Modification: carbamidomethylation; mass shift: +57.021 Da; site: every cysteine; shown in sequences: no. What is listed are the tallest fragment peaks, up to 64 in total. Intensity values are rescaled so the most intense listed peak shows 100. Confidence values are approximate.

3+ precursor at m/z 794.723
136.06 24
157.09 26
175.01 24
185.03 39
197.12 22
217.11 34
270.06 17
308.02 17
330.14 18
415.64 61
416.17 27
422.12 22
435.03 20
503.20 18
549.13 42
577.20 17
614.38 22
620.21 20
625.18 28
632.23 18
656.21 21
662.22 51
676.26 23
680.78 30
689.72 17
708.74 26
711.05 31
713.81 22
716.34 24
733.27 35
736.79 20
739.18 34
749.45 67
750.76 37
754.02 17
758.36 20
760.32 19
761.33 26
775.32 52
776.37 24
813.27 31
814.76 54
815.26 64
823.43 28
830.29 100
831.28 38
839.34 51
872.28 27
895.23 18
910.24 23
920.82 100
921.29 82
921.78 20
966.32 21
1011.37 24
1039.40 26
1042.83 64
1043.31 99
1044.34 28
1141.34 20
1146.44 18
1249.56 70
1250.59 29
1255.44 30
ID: AIIPFPDSYYGVNDPEICRR, 0.90
Monoisotopic mass: 2381.1474 Da
Backbone bonds with an ion: 10 of 19
From protein: Lysine--tRNA ligase (lysS, Q112I8)
Annotation: 920.82 y15++; 830.29 y6+; 1043.31 y17++; 815.26 y13++; 415.64 y6++; 662.22 b12++; 185.03 b2+; 831.28 y6+ 13C; 733.27 y5+; 823.43 b8-H2O+; 872.28 y14++; 157.09 a2+ or y1-H2O+; 175.01 y1+; 716.34 y5-NH3+; 136.06 immonium Y; 614.38 y15+++; 689.72 y11++; 270.06 a3+

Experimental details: Sample origin: Trichodesmium erythraeum IMS101. Experimental condition: strain: IMS101. The enzyme used for digestion was trypsin. Source instrument: Orbitrap Fusion. The fragment scans are low resolution (about ±0.5 m/z).